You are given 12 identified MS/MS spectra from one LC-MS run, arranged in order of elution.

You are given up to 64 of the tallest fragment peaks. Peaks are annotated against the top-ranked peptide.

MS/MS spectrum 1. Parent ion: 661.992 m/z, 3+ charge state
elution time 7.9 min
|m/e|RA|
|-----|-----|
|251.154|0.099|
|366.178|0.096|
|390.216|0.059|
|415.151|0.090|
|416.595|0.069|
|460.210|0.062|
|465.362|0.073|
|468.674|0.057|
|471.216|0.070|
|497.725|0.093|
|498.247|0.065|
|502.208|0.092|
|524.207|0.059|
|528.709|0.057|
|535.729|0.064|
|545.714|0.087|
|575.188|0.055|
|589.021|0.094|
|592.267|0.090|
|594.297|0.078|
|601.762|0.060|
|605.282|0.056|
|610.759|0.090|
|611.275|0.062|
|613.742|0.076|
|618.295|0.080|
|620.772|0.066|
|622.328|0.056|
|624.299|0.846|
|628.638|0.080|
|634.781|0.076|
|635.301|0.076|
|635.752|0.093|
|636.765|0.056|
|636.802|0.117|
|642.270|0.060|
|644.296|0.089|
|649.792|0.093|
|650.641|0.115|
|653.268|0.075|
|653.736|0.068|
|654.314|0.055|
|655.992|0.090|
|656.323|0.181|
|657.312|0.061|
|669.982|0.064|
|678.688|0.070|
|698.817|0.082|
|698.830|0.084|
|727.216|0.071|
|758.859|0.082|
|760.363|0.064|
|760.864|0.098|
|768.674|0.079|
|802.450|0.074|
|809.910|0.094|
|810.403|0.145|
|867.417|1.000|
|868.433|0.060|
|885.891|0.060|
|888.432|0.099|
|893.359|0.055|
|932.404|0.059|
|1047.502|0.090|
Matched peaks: 802.450 = y8, 760.363 = y14++, 809.910 = y15++, 867.417 = y16++, 624.299 = y17+++, 251.154 = b2, 366.178 = b3, 390.216 = b7++, 698.817 = b12++, 655.992 = precursor-H2O+++, 656.323 = precursor-NH3+++, 760.864 = y14++ M+1
Candidates, best first: {"IHDVTGRDC(cam)QDVANKGAK": "strong"}

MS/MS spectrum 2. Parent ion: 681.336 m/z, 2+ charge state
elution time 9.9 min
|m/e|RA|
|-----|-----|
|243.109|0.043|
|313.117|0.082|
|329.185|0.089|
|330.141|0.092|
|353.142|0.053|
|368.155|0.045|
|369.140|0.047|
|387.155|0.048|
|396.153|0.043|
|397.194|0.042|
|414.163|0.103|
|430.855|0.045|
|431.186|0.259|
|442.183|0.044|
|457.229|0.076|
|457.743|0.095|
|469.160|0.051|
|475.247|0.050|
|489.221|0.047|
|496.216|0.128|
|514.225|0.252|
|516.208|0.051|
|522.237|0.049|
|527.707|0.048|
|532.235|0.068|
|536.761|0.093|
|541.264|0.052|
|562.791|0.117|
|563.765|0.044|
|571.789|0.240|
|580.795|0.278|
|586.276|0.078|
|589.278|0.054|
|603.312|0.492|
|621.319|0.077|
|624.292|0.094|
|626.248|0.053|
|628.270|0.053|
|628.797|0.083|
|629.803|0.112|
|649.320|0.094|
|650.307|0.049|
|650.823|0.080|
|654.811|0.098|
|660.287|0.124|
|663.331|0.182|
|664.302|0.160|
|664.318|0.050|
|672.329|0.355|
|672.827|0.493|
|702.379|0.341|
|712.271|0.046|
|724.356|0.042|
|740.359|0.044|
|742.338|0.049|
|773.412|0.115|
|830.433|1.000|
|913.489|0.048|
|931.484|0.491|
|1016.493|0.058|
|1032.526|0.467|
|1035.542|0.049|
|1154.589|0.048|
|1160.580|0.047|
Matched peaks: 475.247 = y4, 603.312 = y5, 702.379 = y6, 773.412 = y7, 830.433 = y8, 931.484 = y9, 1032.526 = y10, 1160.580 = y11, 580.795 = y11++, 330.141 = b3, 431.186 = b4, 532.235 = b5, 660.287 = b7, 586.276 = y5-NH3, 913.489 = y9-H2O, 571.789 = y11-H2O++, 313.117 = b3-NH3, 414.163 = b4-NH3, 514.225 = b5-H2O, 742.338 = b8-NH3, 672.329 = precursor-H2O++, 672.827 = precursor-NH3++, 243.109 = internal-NQ
Candidates, best first: {"SNQTTGAVQDNVK": "very strong"}

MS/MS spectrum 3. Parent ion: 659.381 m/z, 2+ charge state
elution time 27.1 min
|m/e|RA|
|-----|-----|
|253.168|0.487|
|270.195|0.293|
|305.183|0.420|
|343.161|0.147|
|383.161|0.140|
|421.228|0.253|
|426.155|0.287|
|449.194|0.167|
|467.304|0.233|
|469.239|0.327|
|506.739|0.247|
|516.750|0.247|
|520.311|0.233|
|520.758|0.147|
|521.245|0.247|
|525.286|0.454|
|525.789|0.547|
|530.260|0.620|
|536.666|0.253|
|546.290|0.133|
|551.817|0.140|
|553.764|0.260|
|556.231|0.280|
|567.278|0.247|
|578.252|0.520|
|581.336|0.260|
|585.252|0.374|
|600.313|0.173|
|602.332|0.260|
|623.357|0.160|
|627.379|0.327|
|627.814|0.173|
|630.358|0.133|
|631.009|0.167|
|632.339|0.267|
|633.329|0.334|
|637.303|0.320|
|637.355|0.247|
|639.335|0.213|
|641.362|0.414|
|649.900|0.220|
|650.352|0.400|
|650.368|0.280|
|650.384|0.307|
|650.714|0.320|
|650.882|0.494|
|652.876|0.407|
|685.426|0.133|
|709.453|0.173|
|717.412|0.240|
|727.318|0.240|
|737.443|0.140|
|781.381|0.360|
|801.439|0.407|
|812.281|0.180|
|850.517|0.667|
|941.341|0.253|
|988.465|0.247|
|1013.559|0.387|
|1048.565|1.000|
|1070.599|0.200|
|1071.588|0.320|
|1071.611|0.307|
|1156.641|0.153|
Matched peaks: 305.183 = y3, 581.336 = y5, 1048.565 = y10, 270.195 = b2, 737.443 = b7, 850.517 = b8, 1013.559 = b9, 1070.599 = b10, 253.168 = b2-NH3, 650.368 = precursor-H2O++
Candidates, best first: {"LRPVAAEIYGTK": "strong"}

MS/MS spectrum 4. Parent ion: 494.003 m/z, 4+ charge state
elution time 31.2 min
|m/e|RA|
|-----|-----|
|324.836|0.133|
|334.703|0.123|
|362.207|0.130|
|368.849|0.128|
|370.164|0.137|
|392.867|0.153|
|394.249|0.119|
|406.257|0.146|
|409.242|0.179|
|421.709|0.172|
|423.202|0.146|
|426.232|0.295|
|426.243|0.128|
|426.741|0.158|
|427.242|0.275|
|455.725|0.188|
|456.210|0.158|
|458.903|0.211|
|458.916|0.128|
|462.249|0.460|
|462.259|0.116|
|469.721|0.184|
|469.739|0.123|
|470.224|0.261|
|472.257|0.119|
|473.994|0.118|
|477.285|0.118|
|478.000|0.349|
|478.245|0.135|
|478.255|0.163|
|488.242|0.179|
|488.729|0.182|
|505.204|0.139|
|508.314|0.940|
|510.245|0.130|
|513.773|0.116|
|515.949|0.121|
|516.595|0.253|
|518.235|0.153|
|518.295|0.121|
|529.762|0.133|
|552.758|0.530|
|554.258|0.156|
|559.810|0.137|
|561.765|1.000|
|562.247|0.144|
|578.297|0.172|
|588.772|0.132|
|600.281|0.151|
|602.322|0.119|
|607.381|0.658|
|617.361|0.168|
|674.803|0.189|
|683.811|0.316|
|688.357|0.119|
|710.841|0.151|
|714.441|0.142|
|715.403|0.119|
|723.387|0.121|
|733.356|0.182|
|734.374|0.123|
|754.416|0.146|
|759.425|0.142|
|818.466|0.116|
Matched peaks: 409.242 = y3, 508.314 = y4, 607.381 = y5, 754.416 = y6, 426.243 = y7++, 505.204 = b4, 469.721 = b8++, 561.765 = b10++, 683.811 = b12++, 456.210 = b12+++, 733.356 = b13++, 552.758 = b10-H2O++, 674.803 = b12-H2O++, 478.000 = precursor-CH4SO++++, 362.207 = internal-VVY, 478.255 = precursor-CH4SO++++ M+1
Candidates, best first: {"M(ox)NKDTGKFPSPM(ox)VVYVK": "strong"}

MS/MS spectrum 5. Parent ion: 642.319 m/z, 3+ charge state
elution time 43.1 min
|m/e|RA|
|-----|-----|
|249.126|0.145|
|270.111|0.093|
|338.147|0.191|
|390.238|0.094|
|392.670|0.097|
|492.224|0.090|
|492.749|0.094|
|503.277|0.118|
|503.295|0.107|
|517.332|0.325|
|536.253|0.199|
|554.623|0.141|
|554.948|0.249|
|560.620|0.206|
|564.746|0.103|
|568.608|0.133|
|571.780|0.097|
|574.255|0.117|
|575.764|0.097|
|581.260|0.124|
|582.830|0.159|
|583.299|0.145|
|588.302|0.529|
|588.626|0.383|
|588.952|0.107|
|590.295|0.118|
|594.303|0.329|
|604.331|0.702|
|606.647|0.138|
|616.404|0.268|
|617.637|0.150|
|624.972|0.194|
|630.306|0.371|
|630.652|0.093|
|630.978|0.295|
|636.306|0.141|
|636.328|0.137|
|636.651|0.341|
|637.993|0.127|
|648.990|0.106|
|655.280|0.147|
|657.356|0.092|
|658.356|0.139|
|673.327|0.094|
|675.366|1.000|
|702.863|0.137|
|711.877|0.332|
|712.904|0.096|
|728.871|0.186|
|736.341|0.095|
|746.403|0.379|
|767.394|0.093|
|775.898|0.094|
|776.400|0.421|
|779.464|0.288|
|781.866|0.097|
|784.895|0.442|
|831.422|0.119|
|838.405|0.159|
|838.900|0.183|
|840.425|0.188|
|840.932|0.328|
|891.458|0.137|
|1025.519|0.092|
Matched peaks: 517.332 = y5, 616.404 = y6, 779.464 = y7, 390.238 = y7++, 582.830 = y11++, 711.877 = y13++, 776.400 = y14++, 840.425 = y15++, 560.620 = y15+++, 594.303 = y16+++, 655.280 = b12++, 702.863 = y13-H2O++, 767.394 = y14-H2O++, 831.422 = y15-H2O++, 564.746 = b11-H2O++, 636.328 = precursor-H2O+++, 636.651 = precursor-NH3+++, 840.932 = y15++ M+1
Candidates, best first: {"GSTQEEEKGAEYVASVLK": "strong"}

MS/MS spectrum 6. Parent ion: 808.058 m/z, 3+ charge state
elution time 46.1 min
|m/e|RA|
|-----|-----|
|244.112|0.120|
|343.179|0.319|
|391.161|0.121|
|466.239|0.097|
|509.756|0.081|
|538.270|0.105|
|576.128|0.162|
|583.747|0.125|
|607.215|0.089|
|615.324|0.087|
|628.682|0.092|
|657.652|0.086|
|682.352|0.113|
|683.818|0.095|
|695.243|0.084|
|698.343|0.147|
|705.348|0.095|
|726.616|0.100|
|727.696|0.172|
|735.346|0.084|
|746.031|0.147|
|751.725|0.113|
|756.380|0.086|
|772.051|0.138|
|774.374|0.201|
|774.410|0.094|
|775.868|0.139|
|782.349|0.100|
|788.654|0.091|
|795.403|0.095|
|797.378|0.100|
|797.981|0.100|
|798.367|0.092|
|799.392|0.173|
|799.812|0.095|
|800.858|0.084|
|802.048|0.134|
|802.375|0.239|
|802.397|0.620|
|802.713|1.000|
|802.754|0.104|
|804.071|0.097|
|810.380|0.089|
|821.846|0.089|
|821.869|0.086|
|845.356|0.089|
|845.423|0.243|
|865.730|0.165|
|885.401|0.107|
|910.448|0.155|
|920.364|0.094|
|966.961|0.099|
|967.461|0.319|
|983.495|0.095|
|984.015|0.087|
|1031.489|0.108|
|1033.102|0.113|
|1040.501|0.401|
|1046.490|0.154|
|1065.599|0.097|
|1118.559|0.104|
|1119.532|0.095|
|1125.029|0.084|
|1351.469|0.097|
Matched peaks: 845.423 = y13++, 966.961 = y15++, 1040.501 = y16++, 1118.559 = y18++, 746.031 = y18+++, 244.112 = b2, 343.179 = b3, 821.869 = b13++, 698.343 = y11-NH3++, 1031.489 = y16-H2O++, 802.048 = precursor-H2O+++, 802.375 = precursor-NH3+++, 391.161 = internal-FNE
Candidates, best first: {"WGVFNEYNNDQKFYLSNKR": "strong"}

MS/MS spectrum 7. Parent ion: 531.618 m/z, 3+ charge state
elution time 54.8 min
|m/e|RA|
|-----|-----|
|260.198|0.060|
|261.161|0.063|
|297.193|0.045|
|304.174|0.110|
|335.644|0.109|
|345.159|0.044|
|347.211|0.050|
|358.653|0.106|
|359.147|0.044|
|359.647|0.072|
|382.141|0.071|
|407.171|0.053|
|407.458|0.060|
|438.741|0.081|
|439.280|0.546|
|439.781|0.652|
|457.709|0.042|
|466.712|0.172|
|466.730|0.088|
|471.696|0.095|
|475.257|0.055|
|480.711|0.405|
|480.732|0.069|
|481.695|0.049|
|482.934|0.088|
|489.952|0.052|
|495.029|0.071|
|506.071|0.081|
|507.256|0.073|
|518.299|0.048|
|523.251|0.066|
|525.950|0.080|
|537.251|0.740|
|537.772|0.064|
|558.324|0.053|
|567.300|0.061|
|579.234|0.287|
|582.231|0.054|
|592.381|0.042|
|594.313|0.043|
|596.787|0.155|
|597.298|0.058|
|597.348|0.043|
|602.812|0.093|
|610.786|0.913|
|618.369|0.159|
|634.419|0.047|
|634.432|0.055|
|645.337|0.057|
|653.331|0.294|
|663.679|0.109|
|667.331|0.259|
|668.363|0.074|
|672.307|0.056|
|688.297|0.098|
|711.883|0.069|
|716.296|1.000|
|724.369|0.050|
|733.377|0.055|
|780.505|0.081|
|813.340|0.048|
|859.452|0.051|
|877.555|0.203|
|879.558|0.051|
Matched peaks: 260.198 = y2, 780.505 = y6, 877.555 = y7, 439.280 = y7++, 645.337 = y10++, 304.174 = b2, 579.234 = b4, 716.296 = b5, 358.653 = b5++, 813.340 = b6, 407.171 = b6++, 480.711 = b7++, 537.251 = b8++, 610.786 = b9++, 667.331 = b10++, 688.297 = a5, 525.950 = precursor-NH3+++, 261.161 = internal-FL, 618.369 = internal-PFLFL
Candidates, best first: {"FRC(cam)DHPFLFLIK": "very strong"}

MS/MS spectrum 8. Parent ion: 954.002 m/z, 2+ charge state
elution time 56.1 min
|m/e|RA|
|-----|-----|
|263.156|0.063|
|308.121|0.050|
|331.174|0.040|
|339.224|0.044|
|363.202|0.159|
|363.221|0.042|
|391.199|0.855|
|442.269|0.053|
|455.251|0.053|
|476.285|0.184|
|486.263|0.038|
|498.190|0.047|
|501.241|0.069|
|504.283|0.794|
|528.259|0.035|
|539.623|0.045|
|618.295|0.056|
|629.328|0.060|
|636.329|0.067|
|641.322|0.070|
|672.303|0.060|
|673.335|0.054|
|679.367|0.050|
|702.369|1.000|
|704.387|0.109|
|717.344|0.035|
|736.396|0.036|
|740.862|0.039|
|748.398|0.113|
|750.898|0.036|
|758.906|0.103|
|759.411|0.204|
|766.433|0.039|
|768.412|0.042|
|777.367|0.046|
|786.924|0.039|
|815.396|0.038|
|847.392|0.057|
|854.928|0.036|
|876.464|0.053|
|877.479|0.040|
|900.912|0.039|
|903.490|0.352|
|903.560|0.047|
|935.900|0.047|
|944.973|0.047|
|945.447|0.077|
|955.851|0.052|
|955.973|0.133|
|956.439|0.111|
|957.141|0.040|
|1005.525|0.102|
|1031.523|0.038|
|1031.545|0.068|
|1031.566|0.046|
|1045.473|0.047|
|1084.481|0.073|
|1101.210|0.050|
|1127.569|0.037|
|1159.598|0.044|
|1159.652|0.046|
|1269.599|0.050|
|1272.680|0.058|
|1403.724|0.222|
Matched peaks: 636.329 = y6, 903.490 = y9, 1031.545 = y10, 1159.598 = y11, 1403.724 = y13, 702.369 = y13++, 758.906 = y14++, 391.199 = b4, 504.283 = b5, 748.398 = b7, 876.464 = b8, 486.263 = b5-H2O, 363.202 = a4, 476.285 = a5, 501.241 = internal-PFQQ
Candidates, best first: {"GGYIIPFQQPAVTTTASR": "strong"}

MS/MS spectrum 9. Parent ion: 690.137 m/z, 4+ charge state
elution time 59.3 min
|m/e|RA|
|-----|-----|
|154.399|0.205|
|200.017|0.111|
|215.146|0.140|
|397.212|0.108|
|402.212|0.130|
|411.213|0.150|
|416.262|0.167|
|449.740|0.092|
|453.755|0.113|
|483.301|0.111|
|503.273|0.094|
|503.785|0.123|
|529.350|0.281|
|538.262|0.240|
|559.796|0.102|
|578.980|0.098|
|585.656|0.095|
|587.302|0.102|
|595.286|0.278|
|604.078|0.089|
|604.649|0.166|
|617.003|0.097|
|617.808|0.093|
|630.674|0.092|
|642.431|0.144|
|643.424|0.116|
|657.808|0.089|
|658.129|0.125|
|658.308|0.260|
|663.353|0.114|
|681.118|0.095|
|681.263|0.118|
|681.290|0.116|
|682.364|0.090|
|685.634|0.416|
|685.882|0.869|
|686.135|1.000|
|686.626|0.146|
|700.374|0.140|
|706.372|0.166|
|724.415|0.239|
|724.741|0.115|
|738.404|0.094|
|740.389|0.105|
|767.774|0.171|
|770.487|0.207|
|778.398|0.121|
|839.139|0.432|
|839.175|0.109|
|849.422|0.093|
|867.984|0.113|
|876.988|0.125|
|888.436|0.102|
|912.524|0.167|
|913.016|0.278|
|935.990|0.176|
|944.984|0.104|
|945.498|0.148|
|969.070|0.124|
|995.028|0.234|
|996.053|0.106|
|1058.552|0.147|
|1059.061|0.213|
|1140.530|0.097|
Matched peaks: 416.262 = y3, 529.350 = y4, 642.431 = y5, 770.487 = y6, 876.988 = y15++, 912.524 = y16++, 969.070 = y17++, 724.415 = y19+++, 839.139 = y22+++, 587.302 = b5, 411.213 = b7++, 503.273 = b9++, 888.436 = b16++, 944.984 = b17++, 663.353 = b18+++, 1058.552 = b19++, 867.984 = y15-H2O++, 402.212 = b7-H2O++, 935.990 = b17-H2O++, 685.634 = precursor-H2O++++, 685.882 = precursor-NH3++++, 686.135 = precursor-NH3++++ M+1, 1059.061 = b19++ M+1
Candidates, best first: {"ELSKEPHLATTPRDEALVQLLLQR": "strong"}

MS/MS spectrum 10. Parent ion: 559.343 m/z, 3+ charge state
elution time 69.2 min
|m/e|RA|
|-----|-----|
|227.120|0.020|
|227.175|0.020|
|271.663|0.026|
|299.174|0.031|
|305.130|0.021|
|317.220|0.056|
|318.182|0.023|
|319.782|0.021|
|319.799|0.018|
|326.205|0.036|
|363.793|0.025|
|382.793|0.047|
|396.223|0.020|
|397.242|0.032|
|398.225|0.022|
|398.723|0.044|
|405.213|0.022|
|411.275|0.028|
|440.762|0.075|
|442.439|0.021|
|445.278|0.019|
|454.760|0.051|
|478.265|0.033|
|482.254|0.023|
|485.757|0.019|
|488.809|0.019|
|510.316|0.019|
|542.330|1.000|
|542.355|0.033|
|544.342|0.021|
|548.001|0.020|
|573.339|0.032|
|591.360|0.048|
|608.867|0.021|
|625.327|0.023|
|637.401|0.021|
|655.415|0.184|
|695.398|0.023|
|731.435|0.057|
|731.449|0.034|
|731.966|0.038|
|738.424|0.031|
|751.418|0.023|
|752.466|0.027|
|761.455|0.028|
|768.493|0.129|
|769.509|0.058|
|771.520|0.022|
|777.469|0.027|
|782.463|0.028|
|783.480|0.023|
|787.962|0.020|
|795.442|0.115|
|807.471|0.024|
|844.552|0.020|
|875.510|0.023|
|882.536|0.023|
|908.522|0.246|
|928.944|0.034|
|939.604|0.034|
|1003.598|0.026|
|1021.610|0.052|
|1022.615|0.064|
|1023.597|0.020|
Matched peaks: 317.220 = y3, 445.278 = y4, 542.330 = y5, 271.663 = y5++, 655.415 = y6, 768.493 = y7, 731.449 = y13++, 591.360 = b5, 738.424 = b6, 795.442 = b7, 398.225 = b7++, 908.522 = b8, 454.760 = b8++, 1021.610 = b9, 573.339 = b5-H2O, 1003.598 = b9-H2O, 227.175 = internal-IL, 299.174 = internal-QVA, 318.182 = internal-FGI, 396.223 = internal-PQVA, 478.265 = internal-TTKF, 1022.615 = b9 M+1
Candidates, best first: {"LTTKFFGILIPQVAK": "very strong"}

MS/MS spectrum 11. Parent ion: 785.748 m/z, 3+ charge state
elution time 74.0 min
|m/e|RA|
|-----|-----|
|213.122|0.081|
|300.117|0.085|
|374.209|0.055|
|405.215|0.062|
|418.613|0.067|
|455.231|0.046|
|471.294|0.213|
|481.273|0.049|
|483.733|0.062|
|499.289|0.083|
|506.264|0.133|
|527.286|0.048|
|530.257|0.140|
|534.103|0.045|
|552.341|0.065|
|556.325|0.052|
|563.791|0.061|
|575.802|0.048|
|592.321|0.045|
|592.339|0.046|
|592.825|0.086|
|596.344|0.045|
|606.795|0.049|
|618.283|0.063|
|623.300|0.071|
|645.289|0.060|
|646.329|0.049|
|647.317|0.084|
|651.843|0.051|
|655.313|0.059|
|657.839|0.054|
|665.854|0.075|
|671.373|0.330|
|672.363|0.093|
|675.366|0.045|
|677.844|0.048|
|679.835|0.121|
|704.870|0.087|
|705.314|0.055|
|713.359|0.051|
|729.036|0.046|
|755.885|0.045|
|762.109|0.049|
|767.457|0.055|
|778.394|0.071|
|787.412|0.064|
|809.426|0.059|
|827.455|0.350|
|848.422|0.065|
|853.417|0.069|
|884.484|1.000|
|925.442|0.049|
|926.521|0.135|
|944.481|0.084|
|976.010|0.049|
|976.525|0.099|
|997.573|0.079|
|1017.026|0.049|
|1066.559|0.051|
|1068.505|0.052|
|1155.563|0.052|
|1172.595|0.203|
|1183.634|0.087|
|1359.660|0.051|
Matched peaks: 471.294 = y4, 671.373 = y6, 827.455 = y8, 884.484 = y9, 997.573 = y10, 499.289 = y10++, 1183.634 = y11, 592.321 = y11++, 976.010 = y18++, 405.215 = b3, 506.264 = b4, 944.481 = b8, 1172.595 = b10, 1155.563 = b10-NH3
Candidates, best first: {"LYQTPNNIDIWIGGVAEPLNK": "strong"}

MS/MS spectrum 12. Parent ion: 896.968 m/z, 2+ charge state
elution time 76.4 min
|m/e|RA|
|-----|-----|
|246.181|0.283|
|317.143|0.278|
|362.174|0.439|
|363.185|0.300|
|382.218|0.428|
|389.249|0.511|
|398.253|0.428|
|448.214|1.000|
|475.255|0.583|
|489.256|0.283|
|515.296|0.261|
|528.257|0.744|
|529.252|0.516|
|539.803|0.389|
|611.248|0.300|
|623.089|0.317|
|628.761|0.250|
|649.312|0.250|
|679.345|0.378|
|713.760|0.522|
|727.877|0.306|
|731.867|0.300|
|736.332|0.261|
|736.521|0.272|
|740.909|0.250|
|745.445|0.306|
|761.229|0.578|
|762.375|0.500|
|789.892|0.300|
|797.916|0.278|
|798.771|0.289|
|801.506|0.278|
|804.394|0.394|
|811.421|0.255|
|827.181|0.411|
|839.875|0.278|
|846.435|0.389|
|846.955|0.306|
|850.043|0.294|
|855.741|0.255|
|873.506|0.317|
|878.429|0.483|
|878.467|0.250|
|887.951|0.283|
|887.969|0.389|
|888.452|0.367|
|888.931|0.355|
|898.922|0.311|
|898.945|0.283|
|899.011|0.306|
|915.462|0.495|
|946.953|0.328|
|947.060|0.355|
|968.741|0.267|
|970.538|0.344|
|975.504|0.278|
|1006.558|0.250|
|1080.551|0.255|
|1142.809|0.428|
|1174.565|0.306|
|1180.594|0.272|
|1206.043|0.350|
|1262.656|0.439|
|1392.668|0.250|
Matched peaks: 389.249 = y3, 970.538 = y8, 797.916 = y14++, 846.435 = y15++, 362.174 = b3, 475.255 = b4, 679.345 = b6, 887.969 = precursor-H2O++, 888.452 = precursor-NH3++
Candidates, best first: {"TPYLGFGSAFTYVITR": "strong"}

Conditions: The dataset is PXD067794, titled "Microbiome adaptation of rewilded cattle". This sample is of Bos taurus origin. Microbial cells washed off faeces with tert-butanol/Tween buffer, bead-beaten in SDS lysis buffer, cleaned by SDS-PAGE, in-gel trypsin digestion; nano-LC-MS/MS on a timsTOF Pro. Recorded for this sample: material: feces; setting: rewilded free-ranging herd, forest and coastal foraging; extract: microbial cell protein, in-gel tryptic digest. Protease: trypsin. Acquisition was done on timsTOF Pro.